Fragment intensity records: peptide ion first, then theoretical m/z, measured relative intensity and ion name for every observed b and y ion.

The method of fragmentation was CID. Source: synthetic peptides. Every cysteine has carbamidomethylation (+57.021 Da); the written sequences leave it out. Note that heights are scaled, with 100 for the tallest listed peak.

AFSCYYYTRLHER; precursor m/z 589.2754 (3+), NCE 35
MZ=175.119|INT=1 (y1)
MZ=219.113|INT=4 (b2)
MZ=221.114|INT=1 (y3^2+)
MZ=304.162|INT=1 (y2)
MZ=306.145|INT=1 (b3)
MZ=355.706|INT=1 (y5^2+)
MZ=406.230|INT=1 (y6^2+)
MZ=441.220|INT=1 (y3)
MZ=466.175|INT=1 (b4)
MZ=487.762|INT=4 (y7^2+)
MZ=554.305|INT=1 (y4)
MZ=569.294|INT=6 (y8^2+)
MZ=606.761|INT=1 (b9^2+)
MZ=629.239|INT=1 (b5)
MZ=650.825|INT=9 (y9^2+)
MZ=663.303|INT=1 (b10^2+)
MZ=710.406|INT=1 (y5)
MZ=730.841|INT=11 (y10^2+)
MZ=731.832|INT=4 (b11^2+)
MZ=774.357|INT=100 (y11^2+)
MZ=792.302|INT=1 (b6)
MZ=796.354|INT=1 (b12^2+)
MZ=847.891|INT=2 (y12^2+)
MZ=955.365|INT=1 (b7)
MZ=974.517|INT=1 (y7)
MZ=1212.514|INT=1 (b9)
MZ=1325.598|INT=1 (b10)

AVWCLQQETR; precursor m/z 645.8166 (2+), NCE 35
MZ=276.167|INT=6 (y2)
MZ=331.167|INT=1 (y5^2+)
MZ=357.192|INT=3 (b3)
MZ=405.209|INT=7 (y3)
MZ=467.724|INT=1 (y7^2+)
MZ=517.223|INT=5 (b4)
MZ=533.268|INT=13 (y4)
MZ=560.764|INT=100 (y8^2+)
MZ=610.298|INT=3 (y9^2+)
MZ=630.307|INT=14 (b5)
MZ=661.326|INT=14 (y5)
MZ=758.365|INT=9 (b6)
MZ=774.410|INT=13 (y6)
MZ=886.424|INT=5 (b7)
MZ=934.441|INT=18 (y7)
MZ=1015.467|INT=7 (b8)
MZ=1116.514|INT=4 (b9)
MZ=1120.520|INT=7 (y8)

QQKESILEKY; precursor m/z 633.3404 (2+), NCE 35
MZ=182.081|INT=3 (y1)
MZ=257.124|INT=2 (b2)
MZ=301.151|INT=1 (b5^2+)
MZ=310.176|INT=13 (y2)
MZ=333.197|INT=1 (y5^2+)
MZ=385.219|INT=1 (b3)
MZ=414.235|INT=1 (b7^2+)
MZ=439.219|INT=8 (y3)
MZ=441.234|INT=2 (y7^2+)
MZ=478.756|INT=6 (b8^2+)
MZ=505.282|INT=9 (y8^2+)
MZ=514.262|INT=3 (b4)
MZ=542.803|INT=100 (b9^2+)
MZ=552.303|INT=22 (y4)
MZ=569.311|INT=6 (y9^2+)
MZ=601.294|INT=18 (b5)
MZ=665.387|INT=3 (y5)
MZ=714.378|INT=7 (b6)
MZ=752.419|INT=8 (y6)
MZ=827.462|INT=6 (b7)
MZ=881.461|INT=7 (y7)
MZ=956.505|INT=10 (b8)
MZ=1009.556|INT=6 (y8)
MZ=1084.600|INT=7 (b9)
MZ=1137.615|INT=1 (y9)

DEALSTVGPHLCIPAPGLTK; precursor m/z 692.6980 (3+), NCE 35
MZ=209.637|INT=1 (y4^2+)
MZ=245.077|INT=13 (b2)
MZ=248.160|INT=1 (y2)
MZ=258.163|INT=2 (y5^2+)
MZ=316.114|INT=19 (b3)
MZ=342.208|INT=3 (y7^2+)
MZ=361.245|INT=1 (y3)
MZ=418.266|INT=1 (y4)
MZ=429.198|INT=10 (b4)
MZ=478.765|INT=2 (y9^2+)
MZ=504.243|INT=2 (b10^2+)
MZ=515.319|INT=3 (y5)
MZ=516.230|INT=6 (b5)
MZ=535.307|INT=1 (y10^2+)
MZ=586.356|INT=3 (y6)
MZ=617.278|INT=6 (b6)
MZ=640.801|INT=3 (b12^2+)
MZ=652.363|INT=7 (y12^2+)
MZ=680.874|INT=49 (y13^2+)
MZ=683.409|INT=11 (y7)
MZ=697.343|INT=1 (b13^2+)
MZ=716.346|INT=9 (b7)
MZ=730.408|INT=24 (y14^2+)
MZ=745.869|INT=2 (b14^2+)
MZ=773.368|INT=4 (b8)
MZ=780.932|INT=26 (y15^2+)
MZ=781.388|INT=26 (b15^2+)
MZ=796.493|INT=3 (y8)
MZ=824.448|INT=100 (y16^2+)
MZ=829.914|INT=1 (b16^2+)
MZ=880.990|INT=33 (y17^2+)
MZ=916.509|INT=34 (y18^2+)
MZ=956.523|INT=2 (y9)
MZ=965.491|INT=3 (b19^2+)
MZ=1007.479|INT=1 (b10)
MZ=1069.607|INT=1 (y10)
MZ=1120.563|INT=1 (b11)
MZ=1206.666|INT=1 (y11)
MZ=1280.594|INT=1 (b12)
MZ=1303.719|INT=1 (y12)
MZ=1393.678|INT=1 (b13)

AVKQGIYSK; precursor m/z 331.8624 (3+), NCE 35
MZ=117.576|INT=1 (y2^2+)
MZ=147.113|INT=10 (y1)
MZ=150.108|INT=1 (b3^2+)
MZ=171.113|INT=9 (b2)
MZ=199.108|INT=5 (y3^2+)
MZ=214.137|INT=1 (b4^2+)
MZ=234.145|INT=3 (y2)
MZ=255.650|INT=1 (y4^2+)
MZ=284.160|INT=1 (y5^2+)
MZ=299.190|INT=12 (b6^2+)
MZ=299.208|INT=12 (b3)
MZ=348.190|INT=1 (y6^2+)
MZ=380.721|INT=2 (b7^2+)
MZ=397.208|INT=57 (y3)
MZ=412.237|INT=100 (y7^2+)
MZ=424.237|INT=2 (b8^2+)
MZ=427.266|INT=2 (b4)
MZ=461.771|INT=19 (y8^2+)
MZ=484.288|INT=3 (b5)
MZ=510.292|INT=1 (y4)
MZ=567.314|INT=1 (y5)
MZ=597.372|INT=2 (b6)
MZ=695.372|INT=1 (y6)

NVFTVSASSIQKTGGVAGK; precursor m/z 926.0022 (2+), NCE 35
MZ=275.171|INT=4 (y3)
MZ=361.187|INT=7 (b3)
MZ=374.240|INT=2 (y4)
MZ=423.246|INT=1 (y9^2+)
MZ=431.261|INT=3 (y5)
MZ=462.235|INT=5 (b4)
MZ=488.283|INT=13 (y6)
MZ=523.304|INT=2 (y11^2+)
MZ=561.303|INT=4 (b5)
MZ=589.330|INT=21 (y7)
MZ=602.338|INT=4 (y13^2+)
MZ=645.854|INT=8 (y14^2+)
MZ=648.335|INT=4 (b6)
MZ=682.364|INT=3 (b13^2+)
MZ=695.388|INT=7 (y15^2+)
MZ=710.875|INT=3 (b14^2+)
MZ=717.425|INT=25 (y8)
MZ=719.372|INT=5 (b7)
MZ=739.386|INT=6 (b15^2+)
MZ=745.912|INT=19 (y16^2+)
MZ=788.920|INT=13 (b16^2+)
MZ=806.404|INT=6 (b8)
MZ=819.446|INT=67 (y17^2+)
MZ=824.439|INT=3 (b17^2+)
MZ=845.484|INT=21 (y9)
MZ=852.949|INT=9 (b18^2+)
MZ=868.981|INT=15 (y18^2+)
MZ=958.568|INT=19 (y10)
MZ=1006.520|INT=3 (b10)
MZ=1045.600|INT=32 (y11)
MZ=1132.632|INT=67 (y12)
MZ=1134.579|INT=10 (b11)
MZ=1203.669|INT=31 (y13)
MZ=1262.674|INT=3 (b12)
MZ=1290.701|INT=100 (y14)
MZ=1363.722|INT=14 (b13)
MZ=1389.770|INT=21 (y15)
MZ=1420.743|INT=4 (b14)
MZ=1477.765|INT=5 (b15)
MZ=1490.817|INT=17 (y16)
MZ=1576.833|INT=11 (b16)
MZ=1637.886|INT=6 (y17)
MZ=1647.870|INT=18 (b17)
MZ=1704.891|INT=4 (b18)

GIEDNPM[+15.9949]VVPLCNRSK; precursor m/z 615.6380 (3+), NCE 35
MZ=195.627|INT=1 (y3^2+)
MZ=252.648|INT=1 (y4^2+)
MZ=300.155|INT=1 (b3)
MZ=389.205|INT=1 (y6^2+)
MZ=390.246|INT=1 (y3)
MZ=415.182|INT=2 (b4)
MZ=437.732|INT=10 (y7^2+)
MZ=487.266|INT=5 (y8^2+)
MZ=504.289|INT=1 (y4)
MZ=529.225|INT=3 (b5)
MZ=610.318|INT=1 (y10^2+)
MZ=658.844|INT=31 (y11^2+)
MZ=664.320|INT=1 (y5)
MZ=715.866|INT=11 (y12^2+)
MZ=773.313|INT=31 (b7)
MZ=773.379|INT=31 (y13^2+)
MZ=777.404|INT=1 (y6)
MZ=806.385|INT=1 (b14^2+)
MZ=837.901|INT=100 (y14^2+)
MZ=849.901|INT=1 (b15^2+)
MZ=872.382|INT=1 (b8)
MZ=874.456|INT=1 (y7)
MZ=971.450|INT=1 (b9)
MZ=973.525|INT=1 (y8)
MZ=1068.503|INT=1 (b10)
MZ=1072.593|INT=1 (y9)
MZ=1316.681|INT=1 (y11)

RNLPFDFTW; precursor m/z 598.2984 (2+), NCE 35
MZ=205.097|INT=29 (y1)
MZ=271.151|INT=2 (b2)
MZ=306.145|INT=36 (y2)
MZ=372.195|INT=1 (b6^2+)
MZ=384.235|INT=32 (b3)
MZ=445.730|INT=3 (b7^2+)
MZ=453.213|INT=11 (y3)
MZ=481.288|INT=2 (b4)
MZ=496.253|INT=39 (b8^2+)
MZ=568.240|INT=7 (y4)
MZ=628.357|INT=12 (b5)
MZ=715.309|INT=1 (y5)
MZ=743.383|INT=19 (b6)
MZ=812.361|INT=32 (y6)
MZ=890.452|INT=54 (b7)
MZ=925.445|INT=2 (y7)
MZ=991.500|INT=100 (b8)

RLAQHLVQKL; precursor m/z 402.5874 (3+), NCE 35
MZ=132.102|INT=14 (y1)
MZ=171.118|INT=1 (b3^2+)
MZ=235.148|INT=2 (b4^2+)
MZ=244.166|INT=1 (y4^2+)
MZ=260.197|INT=14 (y2)
MZ=270.192|INT=8 (b2)
MZ=300.708|INT=7 (y5^2+)
MZ=303.677|INT=81 (b5^2+)
MZ=341.230|INT=9 (b3)
MZ=360.219|INT=100 (b6^2+)
MZ=369.237|INT=20 (y6^2+)
MZ=388.255|INT=13 (y3)
MZ=409.753|INT=30 (b7^2+)
MZ=433.266|INT=1 (y7^2+)
MZ=468.785|INT=1 (y8^2+)
MZ=469.288|INT=58 (b4)
MZ=473.783|INT=63 (b8^2+)
MZ=487.324|INT=58 (y4)
MZ=525.327|INT=1 (y9^2+)
MZ=537.830|INT=61 (b9^2+)
MZ=600.408|INT=30 (y5)
MZ=606.347|INT=43 (b5)
MZ=719.431|INT=6 (b6)
MZ=737.467|INT=2 (y6)
MZ=818.500|INT=10 (b7)
MZ=865.525|INT=1 (y7)
MZ=936.562|INT=1 (y8)
MZ=946.558|INT=2 (b8)